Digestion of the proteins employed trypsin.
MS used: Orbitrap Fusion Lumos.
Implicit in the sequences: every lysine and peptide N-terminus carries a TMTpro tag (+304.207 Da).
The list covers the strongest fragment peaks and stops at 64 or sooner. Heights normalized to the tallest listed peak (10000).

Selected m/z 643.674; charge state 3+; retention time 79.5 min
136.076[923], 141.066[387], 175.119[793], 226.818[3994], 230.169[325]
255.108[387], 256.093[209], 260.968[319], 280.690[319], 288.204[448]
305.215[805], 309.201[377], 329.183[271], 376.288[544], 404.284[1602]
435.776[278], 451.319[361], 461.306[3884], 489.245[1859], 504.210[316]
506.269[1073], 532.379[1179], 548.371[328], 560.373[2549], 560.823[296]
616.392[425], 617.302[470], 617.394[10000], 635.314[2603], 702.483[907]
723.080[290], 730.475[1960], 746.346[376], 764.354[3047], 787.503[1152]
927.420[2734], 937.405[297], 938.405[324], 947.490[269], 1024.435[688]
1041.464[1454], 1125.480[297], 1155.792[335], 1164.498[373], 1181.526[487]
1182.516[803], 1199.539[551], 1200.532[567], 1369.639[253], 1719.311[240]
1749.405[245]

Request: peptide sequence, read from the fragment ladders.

For precursor m/z 643.674 and charge 3+: neutral mass 1928.000 Da.

We read the y series from the C-terminus, starting from water plus a proton (19.018):
y1 175.119: +156.101 = R
y2 288.204: +113.085 = L/I
y? 506.269: +218.065 = perhaps A + M(+15.99), or M + S (order unknown)
y? 635.314: +129.045 = E
y? 764.354: +129.040 = E
y? 927.420: +163.066 = Y
y? 1041.464: +114.044 = N
y? 1199.539: +158.075 = perhaps A + S, or G + T (order unknown)
y? 1369.639: +170.100 = perhaps A + V, or G + L/I (order unknown)
Subtracting the last y ion from MH+: 559.37 = perhaps R + V, after taking off the terminal +304.21 (order unknown)

b ladder, read from the N-terminal end, beginning with a proton (1.007):
b1 404.284: +403.277 = V with the terminal +304.21
b2 461.306: +57.022 = G
b3 560.373: +99.067 = V
b4 617.394: +57.021 = G
b5 730.475: +113.081 = L/I
b6 787.503: +57.028 = G

b 787.503 plus y 1041.464 differs from the neutral mass plus two protons by 101.05 = T

Reading, N- to C-terminus: VGVGLGTNYEE[218.065 Da]LR (unresolved stretches are given as masses). L is written for L/I.

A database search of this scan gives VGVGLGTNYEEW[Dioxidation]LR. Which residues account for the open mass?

W[Dioxidation] accounts for the 218.065 gap (calc. 218.069).
Whole peptide: calculated 1927.996 Da, measured 1928.000.

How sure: high
Marked peaks:
Imm-Y 136.08
y1 175.12
y2 288.20
intact tag 305.22
internal GLGT 329.18
a1 376.29
b1 404.28
b2 461.31
y3-NH3 489.25
y3 506.27
a3 532.38
b3 560.37
y4-H2O 617.30
b4 617.39
y4 635.31
a5 702.48
b5 730.48
y5-H2O 746.35
y5 764.35
b6 787.50
y6 927.42
y7-NH3 1024.44
y7 1041.46
y8-NH3 1125.48
y9-H2O 1181.53
y9-NH3 1182.52
y9 1199.54
y9 13C 1200.53
y11 1369.64